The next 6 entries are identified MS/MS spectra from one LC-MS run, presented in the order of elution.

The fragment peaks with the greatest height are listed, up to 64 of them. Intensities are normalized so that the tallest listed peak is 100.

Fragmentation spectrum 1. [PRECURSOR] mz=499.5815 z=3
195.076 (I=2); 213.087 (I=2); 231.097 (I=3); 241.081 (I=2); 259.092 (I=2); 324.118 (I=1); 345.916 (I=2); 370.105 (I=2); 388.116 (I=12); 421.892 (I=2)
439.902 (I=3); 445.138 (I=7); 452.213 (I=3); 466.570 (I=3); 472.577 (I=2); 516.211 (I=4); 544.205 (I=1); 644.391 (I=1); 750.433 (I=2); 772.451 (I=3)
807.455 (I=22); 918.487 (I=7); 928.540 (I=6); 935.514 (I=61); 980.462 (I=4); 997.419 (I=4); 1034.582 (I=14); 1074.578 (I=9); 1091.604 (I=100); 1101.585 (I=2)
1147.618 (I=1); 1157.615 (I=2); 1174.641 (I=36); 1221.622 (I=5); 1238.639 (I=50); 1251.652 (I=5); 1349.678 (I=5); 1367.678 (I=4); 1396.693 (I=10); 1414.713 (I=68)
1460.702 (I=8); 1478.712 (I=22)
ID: EEM[+15.9949]GVQGGRAKRY - 99%
Cleavages seen: 7 of 12; Source protein: Protein CASC3 (CASC3, O15234); Position in protein: 510-522; Order not shown by the fragments: G8-Y13
Peak assignments: y6 (750.433); y7 +G (807.455); y8 +Q (935.514); y9 +V (1034.582); y10 +G (1091.604); y11 +M[+15.9949] (1238.639); y12 +E (1367.678); b2 +EE (259.092); y8-17 (918.487); y10-17 (1074.578); y11-64 (1174.641); y11-17 (1221.622); y12-18 (1349.678); b2-18 (241.081); b3-18 (388.116); b4-18 (445.138); b5-18 (544.205); b12-64 (1251.652); a2 (231.097)

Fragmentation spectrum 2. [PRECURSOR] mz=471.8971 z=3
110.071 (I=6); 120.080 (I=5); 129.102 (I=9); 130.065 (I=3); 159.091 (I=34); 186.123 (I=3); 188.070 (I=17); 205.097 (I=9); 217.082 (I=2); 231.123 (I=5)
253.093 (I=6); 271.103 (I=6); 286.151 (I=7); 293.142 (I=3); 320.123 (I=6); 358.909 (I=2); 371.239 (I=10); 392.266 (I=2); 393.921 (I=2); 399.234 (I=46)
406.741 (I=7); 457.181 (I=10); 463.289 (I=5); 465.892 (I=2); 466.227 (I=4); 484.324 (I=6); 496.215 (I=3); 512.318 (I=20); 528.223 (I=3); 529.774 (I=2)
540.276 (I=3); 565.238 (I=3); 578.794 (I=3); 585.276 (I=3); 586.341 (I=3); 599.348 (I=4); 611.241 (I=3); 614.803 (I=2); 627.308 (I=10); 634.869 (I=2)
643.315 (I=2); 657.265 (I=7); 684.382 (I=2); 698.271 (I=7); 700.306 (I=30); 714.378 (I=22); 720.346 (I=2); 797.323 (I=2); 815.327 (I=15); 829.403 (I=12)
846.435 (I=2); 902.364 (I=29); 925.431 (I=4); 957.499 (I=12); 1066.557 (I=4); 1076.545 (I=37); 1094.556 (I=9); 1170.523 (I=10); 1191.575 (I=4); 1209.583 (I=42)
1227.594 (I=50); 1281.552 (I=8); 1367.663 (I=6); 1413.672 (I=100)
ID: REILSDDKHDW - 99%
Cleavages seen: 9 of 10; Order not shown by the fragments: R1-E2
Peak assignments: y1 +W (205.097); y2 +D (320.123); y3 +H (457.181); y4 +K (585.276); y4(2+) (293.142); y5 +D (700.306); y6 +D (815.327); y7 +S (902.364); b2 +RE (286.151); b3 +I (399.234); b4 +L (512.318); b5 +S (599.348); b6 +D (714.378); b7 +D (829.403); b8 +K (957.499); b9 +H (1094.556); b10 +D (1209.583); y6-18 (797.323); b9-18 (1076.545); b10-18 (1191.575); a3 (371.239); a4 (484.324); a9 (1066.557); p-18(3+) (465.892); p (1413.672); internal HD (253.093); internal DDKH (496.215); H immonium (110.071); W immonium (159.091)

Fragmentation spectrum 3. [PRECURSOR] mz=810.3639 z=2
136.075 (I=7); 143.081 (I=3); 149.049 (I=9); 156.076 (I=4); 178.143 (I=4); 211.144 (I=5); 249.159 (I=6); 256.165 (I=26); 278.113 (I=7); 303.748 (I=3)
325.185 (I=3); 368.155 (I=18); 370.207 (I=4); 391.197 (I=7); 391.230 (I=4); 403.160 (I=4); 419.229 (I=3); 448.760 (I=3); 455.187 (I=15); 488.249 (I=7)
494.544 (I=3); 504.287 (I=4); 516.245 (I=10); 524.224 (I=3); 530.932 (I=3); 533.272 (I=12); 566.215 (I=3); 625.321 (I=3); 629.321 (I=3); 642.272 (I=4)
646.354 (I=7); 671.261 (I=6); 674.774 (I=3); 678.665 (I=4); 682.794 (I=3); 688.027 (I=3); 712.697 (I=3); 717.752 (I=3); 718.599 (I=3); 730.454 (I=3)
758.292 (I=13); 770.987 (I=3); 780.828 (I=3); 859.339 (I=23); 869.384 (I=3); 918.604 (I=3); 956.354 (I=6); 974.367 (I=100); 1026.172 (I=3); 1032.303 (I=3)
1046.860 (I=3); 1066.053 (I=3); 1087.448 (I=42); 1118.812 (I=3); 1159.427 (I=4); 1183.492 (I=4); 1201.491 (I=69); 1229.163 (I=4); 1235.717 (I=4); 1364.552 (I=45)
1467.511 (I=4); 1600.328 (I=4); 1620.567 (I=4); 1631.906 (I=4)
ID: AAIYNIDTSSESPDH - 99%
Cleavages seen: 11 of 14; Source protein: Fatty acid synthase (FASN, P49327); Position in protein: 859-873; Order not shown by the fragments: S10-E11, P13-D14
Peak assignments: y1 +H (156.076); y3 +PD (368.155); y4 +S (455.187); y6 +SE (671.261); y7 +S (758.292); y8 +T (859.339); y9 +D (974.367); y10 +I (1087.448); y11 +N (1201.491); y12 +Y (1364.552); b2 +AA (143.081); b3 +I (256.165); b4 +Y (419.229); b5 +N (533.272); b6 +I (646.354); y5-18 (566.215); y9-18 (956.354); y11-18 (1183.492); b5-17 (516.245); b6-17 (629.321); a4 (391.230); internal YN (278.113); internal IYN (391.197); Y immonium (136.075)

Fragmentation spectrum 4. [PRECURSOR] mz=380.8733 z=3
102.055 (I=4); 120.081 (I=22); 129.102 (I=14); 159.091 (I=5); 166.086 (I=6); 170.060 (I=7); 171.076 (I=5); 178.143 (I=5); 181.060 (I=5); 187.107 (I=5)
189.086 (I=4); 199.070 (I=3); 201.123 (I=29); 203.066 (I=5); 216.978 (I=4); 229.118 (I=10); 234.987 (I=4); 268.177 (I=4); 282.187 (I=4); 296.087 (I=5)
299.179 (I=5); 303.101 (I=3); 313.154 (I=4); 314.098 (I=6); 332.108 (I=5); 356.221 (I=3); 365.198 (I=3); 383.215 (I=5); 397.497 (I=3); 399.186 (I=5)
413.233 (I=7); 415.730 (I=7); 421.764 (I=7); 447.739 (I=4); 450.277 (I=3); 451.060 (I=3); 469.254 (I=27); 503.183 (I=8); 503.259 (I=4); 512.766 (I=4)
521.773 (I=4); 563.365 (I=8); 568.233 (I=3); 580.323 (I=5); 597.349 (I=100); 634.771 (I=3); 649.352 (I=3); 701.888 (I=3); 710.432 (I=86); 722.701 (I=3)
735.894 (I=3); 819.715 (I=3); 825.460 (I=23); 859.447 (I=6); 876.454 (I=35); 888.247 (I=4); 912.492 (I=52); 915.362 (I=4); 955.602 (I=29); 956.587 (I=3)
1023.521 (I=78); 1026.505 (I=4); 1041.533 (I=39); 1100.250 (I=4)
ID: VESDIKRFF - 99%
Cleavages seen: 8 of 8; Source protein: Son of sevenless homolog 1 (SOS1, Q07889); Position in protein: 983-991; Order not shown by the fragments: none
Peak assignments: y1 +F (166.086); y2 +F (313.154); y3 +R (469.254); y4 +K (597.349); y4(2+) (299.179); y5 +I (710.432); y6 +D (825.460); y6(2+) (413.233); y7 +S (912.492); y8 +E (1041.533); b2 +VE (229.118); y4-17 (580.323); y7-18(2+) (447.739); y8-18 (1023.521); a2 (201.123); internal SD (203.066); internal ESD-18 (314.098); internal ESD (332.108); E immonium (102.055); F immonium (120.081)

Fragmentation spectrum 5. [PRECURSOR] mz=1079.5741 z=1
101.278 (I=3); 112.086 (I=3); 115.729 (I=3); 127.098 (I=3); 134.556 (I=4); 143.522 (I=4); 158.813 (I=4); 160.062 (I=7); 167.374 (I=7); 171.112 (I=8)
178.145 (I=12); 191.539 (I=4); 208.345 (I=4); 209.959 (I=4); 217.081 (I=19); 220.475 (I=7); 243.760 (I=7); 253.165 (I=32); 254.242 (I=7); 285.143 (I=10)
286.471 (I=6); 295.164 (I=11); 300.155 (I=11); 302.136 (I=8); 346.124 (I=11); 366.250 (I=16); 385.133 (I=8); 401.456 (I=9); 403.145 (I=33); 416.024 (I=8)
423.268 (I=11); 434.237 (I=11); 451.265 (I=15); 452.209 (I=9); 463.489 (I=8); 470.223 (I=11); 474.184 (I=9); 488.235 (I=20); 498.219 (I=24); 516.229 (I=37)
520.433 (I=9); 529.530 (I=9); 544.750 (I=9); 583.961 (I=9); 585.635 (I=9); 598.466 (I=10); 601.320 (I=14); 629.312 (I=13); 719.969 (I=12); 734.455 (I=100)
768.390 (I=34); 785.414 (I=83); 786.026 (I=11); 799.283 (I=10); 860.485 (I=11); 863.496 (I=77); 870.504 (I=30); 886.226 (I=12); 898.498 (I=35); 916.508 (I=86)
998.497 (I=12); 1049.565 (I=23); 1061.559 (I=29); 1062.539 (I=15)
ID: SEEGLLRLY - 99%
Cleavages seen: 7 of 8; Source protein: General transcription factor 3C polypeptide 1 (GTF3C1, Q12789); Position in protein: 667-675; Order not shown by the fragments: S1-E2
Peak assignments: y2 +LY (295.164); y3 +R (451.265); y6 +GLL (734.455); y7 +E (863.496); b2 +SE (217.081); b3 +E (346.124); b4 +G (403.145); b5 +L (516.229); b6 +L (629.312); b7 +R (785.414); b8 +L (898.498); b4-18 (385.133); b5-18 (498.219); b7-17 (768.390); a5 (488.235); a6 (601.320); a8 (870.504); p-18 (1061.559); p-17 (1062.539); internal GL (171.112); internal EGL (300.155); R-17 immonium (112.086)

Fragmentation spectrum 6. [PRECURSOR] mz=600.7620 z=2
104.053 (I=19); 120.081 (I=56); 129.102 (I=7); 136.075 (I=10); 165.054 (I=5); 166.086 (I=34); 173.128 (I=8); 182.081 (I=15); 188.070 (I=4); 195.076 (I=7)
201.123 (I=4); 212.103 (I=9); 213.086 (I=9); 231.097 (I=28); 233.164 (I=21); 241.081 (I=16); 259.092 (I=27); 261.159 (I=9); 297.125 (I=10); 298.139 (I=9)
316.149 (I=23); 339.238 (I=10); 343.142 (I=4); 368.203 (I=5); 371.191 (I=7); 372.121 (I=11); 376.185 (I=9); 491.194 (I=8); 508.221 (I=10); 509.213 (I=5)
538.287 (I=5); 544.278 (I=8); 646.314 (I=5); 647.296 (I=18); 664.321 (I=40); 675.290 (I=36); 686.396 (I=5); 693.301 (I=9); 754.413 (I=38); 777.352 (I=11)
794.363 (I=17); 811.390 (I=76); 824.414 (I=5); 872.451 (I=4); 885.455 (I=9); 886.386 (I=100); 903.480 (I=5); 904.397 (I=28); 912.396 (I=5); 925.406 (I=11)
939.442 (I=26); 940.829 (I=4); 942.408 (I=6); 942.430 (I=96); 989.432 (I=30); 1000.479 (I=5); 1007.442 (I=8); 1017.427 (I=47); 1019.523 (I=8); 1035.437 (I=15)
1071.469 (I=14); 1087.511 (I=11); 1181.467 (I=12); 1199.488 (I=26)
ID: EEMFRPNMF - 99%
Cleavages seen: 7 of 8; Source protein: Sodium/hydrogen exchanger 8 (SLC9A8, Q9Y2E8); Position in protein: 118-126; Order not shown by the fragments: P6-N7
Peak assignments: y1 +F (166.086); y2 +M (297.125); y4 +PN (508.221); y5 +R (664.321); y6 +F (811.390); y7 +M (942.430); y8 +E (1071.469); b2 +EE (259.092); b5 +MFR (693.301); b7 +PN (904.397); b8 +M (1035.437); y4-17 (491.194); y5-17 (647.296); y6-17 (794.363); y7-17 (925.406); b2-18 (241.081); b3-18 (372.121); b5-18 (675.290); b7-18 (886.386); b8-18 (1017.427); b8-18(2+) (509.213); a2 (231.097); a8 (1007.442); internal PN (212.103); internal PNM (343.142); internal RPN (368.203); M immonium (104.053); F immonium (120.081)
Probable co-eluting peptide: LSDMPLKSFY, 2+, precursor 600.80. Ions: y1 (182.081); b2 (201.123); b3 (316.149); y4 (544.278); y6 (754.413); b8 (872.451); y7 (885.455); y8 (1000.479); b9 (1019.523); y9 (1087.511)

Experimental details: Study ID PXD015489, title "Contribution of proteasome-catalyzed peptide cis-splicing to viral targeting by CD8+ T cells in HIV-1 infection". The specimen is from Homo sapiens. Cells lysed, HLA-I complexes immunoprecipitated with W6/32, peptides acid-eluted, RP-HPLC fractionated (odd/even pools without beta2-microglobulin), label-free LC-MS/MS on Orbitrap Fusion Lumos with de novo sequencing. The peptides were analyzed without enzymatic digestion. The instrument was Orbitrap Fusion Lumos.